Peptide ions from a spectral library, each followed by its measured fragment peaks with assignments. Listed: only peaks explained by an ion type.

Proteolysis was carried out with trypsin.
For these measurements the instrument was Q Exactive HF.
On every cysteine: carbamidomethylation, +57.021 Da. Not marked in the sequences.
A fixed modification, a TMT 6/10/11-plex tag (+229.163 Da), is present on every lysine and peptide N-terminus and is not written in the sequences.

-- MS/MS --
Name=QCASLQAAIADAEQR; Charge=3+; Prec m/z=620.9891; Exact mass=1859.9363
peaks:
101.07;37 Q immonium
157.13;18 int. AI-CO
175.12;32 y1
185.13;9 int. AI
200.10;13 int. QA
201.12;8 int. SL
230.17;32 cleaved tag
242.15;18 int. LQ
258.11;10 int. EQ
286.15;17 y2-NH3
303.18;50 y2
358.23;15 b1
503.26;67 y4
518.26;22 b2
589.30;35 b3
618.29;35 y5
658.32;65 b4-H2O
676.33;100 b4
689.32;61 y6
761.42;15 a5
771.40;9 b5-H2O
789.41;45 b5
802.41;37 y7
873.44;29 y8
917.47;24 b6
944.48;27 y9
988.51;8 b7
1055.52;7 y10-NH3
Confidence in the match: 99%

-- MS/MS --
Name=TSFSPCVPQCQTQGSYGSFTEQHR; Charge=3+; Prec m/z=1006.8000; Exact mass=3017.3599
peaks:
101.07;20 Q immonium
133.04;7 C(cam) immonium
136.08;9 Y immonium
175.12;45 y1
198.12;7 int. PQ-CO
226.12;66 int. PQ
230.17;9 cleaved tag
289.10;19 int. QC
312.18;15 y2
331.22;9 b1
386.15;32 int. PQC
390.15;6 int. CQT
418.25;15 b2
440.24;21 y3
514.21;15 int. PQCQ
565.32;40 b3
569.28;8 y4
615.26;8 int. PQCQT
624.36;18 a4
634.34;18 b4-H2O
652.35;100 b4
670.33;20 y5
881.44;39 a6
904.43;18 y7
909.44;98 b6
961.45;40 y8
980.51;57 a7
1008.51;71 b7
1124.51;22 y9
1211.54;8 y10
1268.57;49 y11
1396.62;14 y12
1497.67;8 y13
Confidence in the match: 99%

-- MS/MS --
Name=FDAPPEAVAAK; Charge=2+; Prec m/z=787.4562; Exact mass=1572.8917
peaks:
230.17;60 cleaved tag
349.24;6 a1
376.28;18 y1
395.19;5 int. APPE
447.31;19 y2
492.27;100 b2
494.26;13 int. PPEAV
506.31;6 y8++
518.35;29 y3
535.31;8 a3
563.31;42 b3
688.45;6 y5
914.55;21 y7
957.48;6 b7
1011.61;43 y8
1056.55;13 b8
1082.64;7 y9
1127.59;7 b9
Confidence in the match: 99%

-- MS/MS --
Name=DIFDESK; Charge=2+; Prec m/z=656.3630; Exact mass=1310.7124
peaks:
120.08;5 F immonium
230.17;100 cleaved tag
345.20;64 b1
376.28;26 y1
430.29;15 a2
458.28;23 b2
463.31;20 y2
574.34;3 y3-H2O
592.35;25 y3
605.35;9 b3
647.36;4 precursor-H2O++
707.38;10 y4
720.38;31 b4
849.42;10 b5
854.44;11 y5
936.45;4 b6
967.53;11 y6
Confidence in the match: 99%